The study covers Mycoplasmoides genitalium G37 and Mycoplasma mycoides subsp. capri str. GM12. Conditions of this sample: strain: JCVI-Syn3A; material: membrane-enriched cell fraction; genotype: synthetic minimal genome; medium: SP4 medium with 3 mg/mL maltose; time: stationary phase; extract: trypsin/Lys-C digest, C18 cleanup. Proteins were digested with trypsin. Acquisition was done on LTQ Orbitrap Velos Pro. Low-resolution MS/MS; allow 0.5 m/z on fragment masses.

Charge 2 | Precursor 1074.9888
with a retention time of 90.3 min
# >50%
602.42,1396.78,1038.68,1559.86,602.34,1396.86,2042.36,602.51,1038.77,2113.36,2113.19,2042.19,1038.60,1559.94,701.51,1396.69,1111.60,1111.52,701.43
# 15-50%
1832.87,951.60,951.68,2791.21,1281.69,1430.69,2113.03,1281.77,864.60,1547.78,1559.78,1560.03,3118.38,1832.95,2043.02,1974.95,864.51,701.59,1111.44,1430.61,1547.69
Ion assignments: 602.42 y5, 701.51 y6, 864.60 y7, 951.60 y8, 1038.68 y9, 1111.60 b8, 1281.69 y11, 1396.78 y12, 1430.69 b11-H2O, 1547.78 b12, 1559.86 y13, 1832.87 y15, 1974.95 b16
Call: (cam)-VC(cam)SWYDNESSYVSQLVR, likely
Observed mass: 2147.963 Da